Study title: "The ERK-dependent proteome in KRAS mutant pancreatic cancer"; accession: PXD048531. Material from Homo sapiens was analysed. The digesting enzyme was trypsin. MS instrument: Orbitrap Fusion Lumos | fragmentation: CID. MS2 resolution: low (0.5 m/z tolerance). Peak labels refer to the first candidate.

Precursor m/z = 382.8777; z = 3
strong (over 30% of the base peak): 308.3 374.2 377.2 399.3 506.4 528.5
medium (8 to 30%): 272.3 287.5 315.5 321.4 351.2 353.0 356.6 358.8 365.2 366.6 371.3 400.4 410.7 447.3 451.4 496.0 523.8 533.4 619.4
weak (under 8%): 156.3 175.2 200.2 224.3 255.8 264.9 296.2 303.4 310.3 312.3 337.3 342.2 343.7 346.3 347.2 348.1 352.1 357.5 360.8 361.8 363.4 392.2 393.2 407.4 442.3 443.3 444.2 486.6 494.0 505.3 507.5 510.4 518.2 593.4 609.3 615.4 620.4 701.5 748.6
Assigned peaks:
377.2	parent-18^3
506.4	b_2
399.3	y_3
528.5	y_4
619.4	b_3
321.4	y_5^2
400.4	y_3+i
507.5	b_2+i
175.2	y_1
392.2	b_1
620.4	b_3+i
Best match: (+304.21)-SNLESHR [very high]
Modified residues: a TMTpro tag on the N-terminus; Calculated monoisotopic mass: 1145.6114 Da; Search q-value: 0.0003; Neutral mass: 1145.611 Da; Residues the ladder does not order: S5-H6